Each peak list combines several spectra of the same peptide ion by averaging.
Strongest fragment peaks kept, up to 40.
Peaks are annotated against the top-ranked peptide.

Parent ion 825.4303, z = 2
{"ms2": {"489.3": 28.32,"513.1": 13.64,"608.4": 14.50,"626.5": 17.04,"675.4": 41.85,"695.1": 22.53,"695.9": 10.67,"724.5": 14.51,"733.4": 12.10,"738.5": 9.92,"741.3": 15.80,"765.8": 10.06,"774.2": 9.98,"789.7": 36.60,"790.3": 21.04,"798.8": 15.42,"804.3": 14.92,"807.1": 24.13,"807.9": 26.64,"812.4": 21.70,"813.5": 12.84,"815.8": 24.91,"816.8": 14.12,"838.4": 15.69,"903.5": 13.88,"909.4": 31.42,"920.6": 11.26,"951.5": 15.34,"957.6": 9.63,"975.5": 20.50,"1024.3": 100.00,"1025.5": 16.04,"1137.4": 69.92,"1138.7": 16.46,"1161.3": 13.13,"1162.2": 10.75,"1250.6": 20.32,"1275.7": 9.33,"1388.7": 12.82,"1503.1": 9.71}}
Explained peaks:
y4+: 489.3
y5+ +W: 675.4
y6+ +Y: 838.4
y7+ +A: 909.4
y8+ +D: 1024.3
y9+ +I: 1137.4
y10+ +L: 1250.6
y12++ +SQ: 733.4
b6+: 626.5
b7+ +D: 741.3
b8+ +A: 812.4
b9+ +Y: 975.5
b11+ +WN: 1275.7
b12+ +L: 1388.7
b6-H2O+: 608.4
b9-H2O+: 957.6
b5+ or y8++: 513.1
y12-H2O++ or b7-NH3+: 724.5
b8+ M+1: 813.5
y8+ M+1: 1025.5
ID: LASQLIDAYWNLDK
Confidence: secure
Lower-ranked matches: none close
PTMs: none
Chemical formula: C76H116N18O23
Calculated mass: 1648.8461 Da
Intensity explained: 60%
Cleavages seen: 10 of 13
Protein: CRAL-TRIO domain-containing protein C3H8.02 (SPAC3H8.02, Q10138)
Position in protein: 387-400
Order not fixed by the main ion series: L1-A2, S3-Q4, D13-K14

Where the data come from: Organism: Schizosaccharomyces pombe. Fragmentation by CID. Fragment tolerance: 0.5 m/z.